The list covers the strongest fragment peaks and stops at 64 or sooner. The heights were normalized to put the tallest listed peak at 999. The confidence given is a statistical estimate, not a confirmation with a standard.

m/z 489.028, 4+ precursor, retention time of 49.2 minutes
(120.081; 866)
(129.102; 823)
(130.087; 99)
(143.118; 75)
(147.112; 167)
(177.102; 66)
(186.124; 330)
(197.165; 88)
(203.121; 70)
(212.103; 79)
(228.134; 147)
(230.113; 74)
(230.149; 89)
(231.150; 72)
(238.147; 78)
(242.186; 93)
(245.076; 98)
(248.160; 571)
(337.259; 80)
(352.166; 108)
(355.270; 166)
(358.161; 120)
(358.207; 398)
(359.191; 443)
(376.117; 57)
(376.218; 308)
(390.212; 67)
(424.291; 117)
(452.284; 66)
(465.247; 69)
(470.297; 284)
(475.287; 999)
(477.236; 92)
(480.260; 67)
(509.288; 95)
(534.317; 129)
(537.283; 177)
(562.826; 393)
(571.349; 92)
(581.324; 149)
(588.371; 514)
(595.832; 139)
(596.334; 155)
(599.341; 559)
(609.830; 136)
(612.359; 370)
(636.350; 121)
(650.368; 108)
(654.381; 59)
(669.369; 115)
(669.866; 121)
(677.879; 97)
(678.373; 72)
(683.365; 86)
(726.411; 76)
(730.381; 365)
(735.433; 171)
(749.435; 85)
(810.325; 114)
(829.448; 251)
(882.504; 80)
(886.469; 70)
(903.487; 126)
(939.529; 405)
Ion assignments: y1 +K (147.112), y2 +T (248.160), y3 +Q (376.218), y4 +V (475.287), y4++ (238.147), y5 +L (588.371), y6 +F (735.433), y7 +F (882.504), y8 +G (939.529), y9++ +K (534.317), y10++ +G (562.826), y11++ +V (612.359), y12++ +M (677.879), b2 +KL (242.186), b3 +I (355.270), b4 +D (470.297), b5 +E (599.341), b6 +M (730.381), b7 +V (829.448), b8 +G (886.469), b11++ +KGF (609.830), b12++ +F (683.365), y1-H2O (129.102), y1-NH3 (130.087), y2-H2O (230.149), y3-H2O (358.207), y3-NH3 (359.191), y5-NH3 (571.349), y12-NH3++ (669.369), b3-H2O (337.259), b4-H2O (452.284), b5-H2O (581.324), internal GK (186.124), internal QT-H2O (212.103), internal VQ (228.134), internal QT (230.113), internal DE (245.076), internal GFF (352.166), internal IDE (358.161), internal DEM (376.117), internal GKGF (390.212), internal GFFL (465.247), internal KGFF (480.260), immonium F (120.081), y12-NH3++ isotope (669.866)
Possible peptides:
1) KLIDEMVGKGFFLVQTK	high
Monoisotopic mass: 1952.0805 Da | Protein: Protein XRP2 (RP2, O75695) | Position in protein: 252-268 | Protein's organism: Homo sapiens | Precursor neutral mass: 1952.083 Da

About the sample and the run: Organism of origin: Homo sapiens. Cleaved with trypsin. Which fragmentation method? HCD.